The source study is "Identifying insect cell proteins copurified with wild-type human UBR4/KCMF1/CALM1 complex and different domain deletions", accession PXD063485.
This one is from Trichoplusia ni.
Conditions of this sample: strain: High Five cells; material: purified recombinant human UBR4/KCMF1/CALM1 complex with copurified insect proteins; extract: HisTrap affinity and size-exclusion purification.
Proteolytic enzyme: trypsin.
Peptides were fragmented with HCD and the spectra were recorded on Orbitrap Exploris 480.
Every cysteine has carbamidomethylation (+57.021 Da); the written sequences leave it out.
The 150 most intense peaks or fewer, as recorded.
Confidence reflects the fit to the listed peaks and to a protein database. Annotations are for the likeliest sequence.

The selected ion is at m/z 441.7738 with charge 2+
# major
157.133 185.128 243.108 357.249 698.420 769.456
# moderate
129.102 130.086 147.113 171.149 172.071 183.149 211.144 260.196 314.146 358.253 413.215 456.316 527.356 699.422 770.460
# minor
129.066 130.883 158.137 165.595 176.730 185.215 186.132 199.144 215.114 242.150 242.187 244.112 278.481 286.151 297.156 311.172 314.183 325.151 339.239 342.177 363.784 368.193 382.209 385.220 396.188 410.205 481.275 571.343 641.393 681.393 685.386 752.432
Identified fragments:
mz,ion
147.113,y1 +K
260.196,y2 +L
357.249,y3 +P
456.316,y4 +V
527.356,y5 +A
641.393,y6 +N
698.420,y7 +G
769.456,y8 +A
185.128,b2 +LA
242.150,b3 +G
129.102,y1-H2O
130.086,y1-NH3
242.187,y2-H2O
339.239,y3-H2O
681.393,y7-NH3
752.432,y8-NH3
410.205,b5-NH3
157.133,a2
129.066,internal AG
172.071,internal GN
183.149,internal PL-CO
211.144,internal PL
243.108,internal AGN
314.146,internal AGNA
342.177,internal GNAV
382.209,internal NAVP
158.137,a2 M+1
186.132,b2 M+1
244.112,internal AGN M+1
358.253,y3 M+1
699.422,y7 M+1
770.460,y8 M+1
Possible sequences:
- LAGNAVPLK (confidence 99%)
Calculated mass: 881.5335 Da
Share of listed intensity explained: 88%
Source protein: Host cell factor 1 (LOC113499867, A0A7E5W6G8)
Residues: 581-589
Species: Trichoplusia ni
Neutral mass: 881.533 Da
Residues whose order the peaks leave open: none